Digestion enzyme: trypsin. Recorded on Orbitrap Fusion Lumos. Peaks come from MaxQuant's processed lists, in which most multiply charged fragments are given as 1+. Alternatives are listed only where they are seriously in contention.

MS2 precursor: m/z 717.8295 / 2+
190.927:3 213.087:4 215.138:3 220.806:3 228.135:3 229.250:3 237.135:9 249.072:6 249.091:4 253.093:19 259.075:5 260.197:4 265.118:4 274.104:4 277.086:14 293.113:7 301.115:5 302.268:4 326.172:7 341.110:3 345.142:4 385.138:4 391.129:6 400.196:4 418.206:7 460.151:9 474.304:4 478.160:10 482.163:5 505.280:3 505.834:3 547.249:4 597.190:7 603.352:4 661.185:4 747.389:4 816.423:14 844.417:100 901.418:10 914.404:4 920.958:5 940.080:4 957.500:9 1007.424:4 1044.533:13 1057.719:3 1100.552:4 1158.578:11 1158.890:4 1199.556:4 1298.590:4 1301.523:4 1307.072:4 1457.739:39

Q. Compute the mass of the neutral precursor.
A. 1433.644 Da. Working: subtract the proton mass 1.00728 from the m/z, then multiply by 2.

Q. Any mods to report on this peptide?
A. Yes. Reportable: oxidation on M1.

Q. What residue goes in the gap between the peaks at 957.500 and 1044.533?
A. Gap of 87.033 observed, consistent with residue mass 87.032 for serine (S).

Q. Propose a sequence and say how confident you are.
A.
1. M[Oxidation]ENSLPSIENER, probability 0.99

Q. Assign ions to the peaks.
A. 844.417 (y7); 277.086 (b2); 1044.533 (y9); 1158.578 (y10); 478.160 (b4); 957.500 (y8); 460.151 (b4-H2O); 418.206 (y3); 391.129 (b3); 259.075 (b2-H2O); 547.249 (y4); 249.091 (a2); 213.087 (b2-CH4SO); 400.196 (y3-H2O)

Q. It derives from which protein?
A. COPII coat assembly protein SEC16 (SEC16, P48415), residues 1757 to 1768.

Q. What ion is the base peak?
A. The peak at m/z 844.417 is the ion y7, which here means the last 7 residues (PSIENER), charge 1+.